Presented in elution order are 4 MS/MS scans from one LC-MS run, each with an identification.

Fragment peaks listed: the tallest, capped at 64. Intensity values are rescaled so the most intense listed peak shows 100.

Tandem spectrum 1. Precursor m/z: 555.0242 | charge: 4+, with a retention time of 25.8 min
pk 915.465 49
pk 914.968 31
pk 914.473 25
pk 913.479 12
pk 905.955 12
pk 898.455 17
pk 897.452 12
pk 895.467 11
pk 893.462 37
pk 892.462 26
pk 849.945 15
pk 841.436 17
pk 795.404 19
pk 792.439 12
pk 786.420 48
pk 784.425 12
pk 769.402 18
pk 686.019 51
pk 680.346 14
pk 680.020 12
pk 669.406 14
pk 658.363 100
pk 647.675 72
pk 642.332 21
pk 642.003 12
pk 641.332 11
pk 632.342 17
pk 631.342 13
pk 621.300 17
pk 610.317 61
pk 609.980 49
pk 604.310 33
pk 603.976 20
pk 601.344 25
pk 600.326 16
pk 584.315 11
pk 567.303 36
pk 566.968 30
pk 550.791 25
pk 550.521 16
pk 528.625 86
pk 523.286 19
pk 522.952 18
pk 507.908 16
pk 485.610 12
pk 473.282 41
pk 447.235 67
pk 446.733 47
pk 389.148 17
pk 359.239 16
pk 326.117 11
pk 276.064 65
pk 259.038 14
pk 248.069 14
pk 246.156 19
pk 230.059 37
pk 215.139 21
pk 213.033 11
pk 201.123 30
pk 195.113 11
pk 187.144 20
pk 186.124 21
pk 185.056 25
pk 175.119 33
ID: C[Carbamidomethyl]DLEDERVVGKEQGQNLAR picked at isotope +1
ID confidence: 0.90
Explained intensity: 64% | Precursor neutral mass: 2216.068 Da (M+1 peak)
Interpreted peaks: 175.119 y1; 186.124 GK internal; 246.156 y2; 248.069 a2; 276.064 b2; 359.239 y3; 389.148 b3; 473.282 y4; 485.610 y13^3+; 528.625 y14^3+; 550.521 p-17^4+; 550.791 y10^2+; 566.968 y15^3+; 567.303 y15^3+ 13C; 584.315 y5-17; 600.326 y11^2+; 601.344 y5; 609.980 y16^3+; 610.317 y16^3+ 13C; 641.332 y6-17; 642.332 y6-17 13C; 647.675 y17^3+; 658.363 y6; 686.019 y18^3+; 769.402 y7-17; 786.420 y7; 792.439 y14^2+; 841.436 y15-17^2+; 849.945 y15^2+; 897.452 y8-18; 898.455 y8-18 13C; 905.955 y16-17^2+; 914.473 y16^2+; 914.968 y16^2+ 13C; 915.465 y8

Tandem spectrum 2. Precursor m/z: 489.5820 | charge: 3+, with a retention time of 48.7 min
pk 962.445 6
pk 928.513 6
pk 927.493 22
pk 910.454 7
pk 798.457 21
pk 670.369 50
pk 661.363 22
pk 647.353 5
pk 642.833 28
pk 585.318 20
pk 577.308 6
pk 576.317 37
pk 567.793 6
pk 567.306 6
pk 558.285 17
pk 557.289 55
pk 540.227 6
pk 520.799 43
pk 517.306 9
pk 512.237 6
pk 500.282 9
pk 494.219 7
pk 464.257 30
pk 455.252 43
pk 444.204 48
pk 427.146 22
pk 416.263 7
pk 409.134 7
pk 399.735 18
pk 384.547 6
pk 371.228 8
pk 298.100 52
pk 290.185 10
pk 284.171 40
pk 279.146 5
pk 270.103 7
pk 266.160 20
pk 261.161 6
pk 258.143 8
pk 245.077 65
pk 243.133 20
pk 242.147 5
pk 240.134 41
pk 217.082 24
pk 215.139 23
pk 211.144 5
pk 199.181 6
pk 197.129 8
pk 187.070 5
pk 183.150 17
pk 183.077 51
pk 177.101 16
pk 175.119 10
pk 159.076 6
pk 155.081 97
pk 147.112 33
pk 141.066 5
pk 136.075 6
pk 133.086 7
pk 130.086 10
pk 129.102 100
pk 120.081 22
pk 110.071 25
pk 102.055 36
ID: [Gln->pyro-Glu]-QADEIEKILC[Carbamidomethyl]HK
ID confidence: 0.99
Explained intensity: 83% | Protein match: Actin-related protein 2/3 complex subunit 4 (ARPC4, P59998) | Precursor neutral mass: 1465.724 Da
Interpreted peaks: 102.055 immonium E; 110.071 immonium H; 129.102 y1-18; 130.086 y1-17; 147.112 y1; 155.081 a2; 159.076 AD-28 internal; 183.077 b2; 187.070 AD internal; 215.139 EI-28 internal; 217.082 DE-28 internal; 240.134 EK-18 internal; 243.133 EI internal; 245.077 DE internal; 258.143 EK internal; 266.160 y2-18; 270.103 a3; 279.146 y4^2+; 284.171 y2; 298.100 b3; 371.228 IEK internal; 399.735 y6^2+; 409.134 b4-18; 427.146 b4; 444.204 y3; 455.252 y7-18^2+; 464.257 y7^2+; 512.237 a5; 520.799 y8^2+; 540.227 b5; 557.289 y4; 576.317 y9-18^2+; 585.318 y9^2+; 642.833 y10^2+; 670.369 y5; 798.457 y6; 910.454 b8; 927.493 y7

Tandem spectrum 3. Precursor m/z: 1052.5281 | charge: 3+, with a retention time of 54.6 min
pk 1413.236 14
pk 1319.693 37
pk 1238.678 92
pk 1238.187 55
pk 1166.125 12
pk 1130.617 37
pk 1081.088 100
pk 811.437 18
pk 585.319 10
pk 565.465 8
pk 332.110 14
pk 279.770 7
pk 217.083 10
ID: SEDWYGSAVPLLTDRAPEPPTQVGTLEAR
ID confidence: 0.90
Explained intensity: 91% | Protein match: Transmembrane protein C16orf54 (C16orf54, Q6UWD8) | Precursor neutral mass: 3154.562 Da
Interpreted peaks: 217.083 b2; 332.110 b3; 811.437 y15^2+; 1081.088 y20^2+; 1130.617 y21^2+; 1166.125 y22^2+; 1238.187 y24^2+; 1238.678 y24^2+ 13C; 1319.693 y25^2+

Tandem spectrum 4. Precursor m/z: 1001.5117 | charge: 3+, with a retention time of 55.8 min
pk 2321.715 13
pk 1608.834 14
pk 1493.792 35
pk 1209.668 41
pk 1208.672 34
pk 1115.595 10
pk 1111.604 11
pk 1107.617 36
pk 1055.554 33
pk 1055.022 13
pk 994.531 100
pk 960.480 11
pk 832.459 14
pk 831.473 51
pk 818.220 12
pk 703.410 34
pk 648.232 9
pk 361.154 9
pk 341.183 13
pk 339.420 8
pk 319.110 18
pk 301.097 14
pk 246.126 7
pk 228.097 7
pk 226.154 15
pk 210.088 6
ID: ASC[Carbamidomethyl]LYGQLPKFQDGDLTLYQSNTILR picked at isotope +1
ID confidence: 0.90
Explained intensity: 73% | Protein match: Glutathione S-transferase P (GSTP1, P09211) | Precursor neutral mass: 3001.513 Da (M+1 peak)
Interpreted peaks: 226.154 PK internal; 301.097 b3-18; 319.110 b3; 361.154 SC[Carbamidomethyl]L internal; 703.410 y6; 831.473 y7; 994.531 y8; 1107.617 y9; 1111.604 y19^2+; 1208.672 y10; 1209.668 y10 13C; 1493.792 y13; 1608.834 y14

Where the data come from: The sample comes from Homo sapiens. The study asks which proteins human primary monocyte-derived macrophages secrete in extracellular vesicles during influenza A virus infection. Vesicles were isolated from macrophage culture supernatants and analysed by LC-MS/MS. Conditions of this sample: material: extracellular vesicles from monocyte-derived macrophages. Enzyme: trypsin. Spectra were acquired by HCD fragmentation.